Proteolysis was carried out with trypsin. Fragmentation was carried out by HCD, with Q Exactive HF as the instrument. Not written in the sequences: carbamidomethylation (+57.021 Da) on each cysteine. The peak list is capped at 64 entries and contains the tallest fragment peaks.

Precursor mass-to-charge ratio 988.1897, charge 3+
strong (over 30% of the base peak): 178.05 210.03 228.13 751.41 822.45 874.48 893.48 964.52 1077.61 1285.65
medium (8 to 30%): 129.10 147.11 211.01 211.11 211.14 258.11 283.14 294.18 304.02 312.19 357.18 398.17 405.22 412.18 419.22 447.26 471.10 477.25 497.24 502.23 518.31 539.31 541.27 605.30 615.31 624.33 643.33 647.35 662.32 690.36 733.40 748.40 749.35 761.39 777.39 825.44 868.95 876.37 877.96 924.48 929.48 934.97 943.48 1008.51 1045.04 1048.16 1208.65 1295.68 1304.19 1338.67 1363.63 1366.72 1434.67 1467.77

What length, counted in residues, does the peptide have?
Its length is 28 residues.

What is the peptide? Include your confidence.
VQEPAVHIPGQEPLTASMLAAAPLHEQK
Probability correct: 0.99
Could also be: none

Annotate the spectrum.
147.11 (y1), 541.27 (y4), 751.41 (y6), 822.45 (y7), 893.48 (y8), 964.52 (y9), 1077.61 (y10), 539.31 (y10++), 1208.65 (y11), 1295.68 (y12), 1366.72 (y13), 1467.77 (y14), 1045.04 (y20++), 228.13 (b2), 357.18 (b3), 624.33 (b6), 761.39 (b7), 874.48 (b8), 1285.65 (b12), 643.33 (b12++), 748.40 (b14++), 877.96 (b17++), 943.48 (b18++), 129.10 (y1-H2O), 733.40 (y6-H2O), 211.11 (b2-NH3), 825.44 (b16-H2O++), 868.95 (b17-H2O++), 934.97 (b18-NH3++), 211.14 (IP internal), 258.11 (QE internal), 283.14 (PGQ internal), 294.18 (PLT-H2O internal), 312.19 (PLT internal), 405.22 (PAVH internal), 412.18 (PGQE internal), 477.25 (PLHE internal), 518.31 (PAVHI internal), 605.30 (PLHEQ internal)

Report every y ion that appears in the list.
y1, y4, y6, y7, y8, y9, y10, y11, y12, y13, y14 and y20.

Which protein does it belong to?
Polyadenylate-binding protein 1-like (PABPC1L, Q4VXU2), residues 523 to 550.

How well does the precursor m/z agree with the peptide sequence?
The expected m/z is 988.1867, making the error +3.1 ppm.